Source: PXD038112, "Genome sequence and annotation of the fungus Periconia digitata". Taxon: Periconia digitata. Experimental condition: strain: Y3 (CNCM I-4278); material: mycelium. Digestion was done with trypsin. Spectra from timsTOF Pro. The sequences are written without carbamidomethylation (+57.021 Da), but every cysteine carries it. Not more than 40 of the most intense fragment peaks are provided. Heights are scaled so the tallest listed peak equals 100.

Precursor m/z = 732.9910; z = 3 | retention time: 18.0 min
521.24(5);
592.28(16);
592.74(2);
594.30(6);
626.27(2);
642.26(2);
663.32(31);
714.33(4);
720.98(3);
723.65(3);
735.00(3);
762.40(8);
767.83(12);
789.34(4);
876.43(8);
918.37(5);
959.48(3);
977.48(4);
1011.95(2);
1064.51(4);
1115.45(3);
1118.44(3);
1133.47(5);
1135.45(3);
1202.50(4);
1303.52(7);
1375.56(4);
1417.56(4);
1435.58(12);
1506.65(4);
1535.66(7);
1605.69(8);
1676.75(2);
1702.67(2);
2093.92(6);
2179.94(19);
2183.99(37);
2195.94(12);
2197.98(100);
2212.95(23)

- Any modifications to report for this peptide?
  No.

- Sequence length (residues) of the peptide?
  Residue count: 20.

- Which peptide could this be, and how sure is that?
  SQSHMAFENTSTNVAASQMR (99%)

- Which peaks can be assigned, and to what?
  [(521.24, "y4"), (592.28, "y5"), (642.26, "b6"), (663.32, "y6"), (762.40, "y7"), (767.83, "b14(2+)"), (789.34, "b7"), (876.43, "y8"), (918.37, "b8"), (959.48, "y9-H2O"), (977.48, "y9"), (1011.95, "b19(2+)"), (1064.51, "y10"), (1115.45, "b10-H2O"), (1133.47, "b10"), (1202.50, "b11-H2O"), (1303.52, "b12-H2O"), (1417.56, "b13-H2O"), (1435.58, "b13"), (1605.69, "b15"), (1676.75, "b16")]

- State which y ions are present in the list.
  y4, y5, y6, y7, y8, y9 and y10.

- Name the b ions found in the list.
  b6, b7, b8, b10, b13, b14, b15, b16 and b19.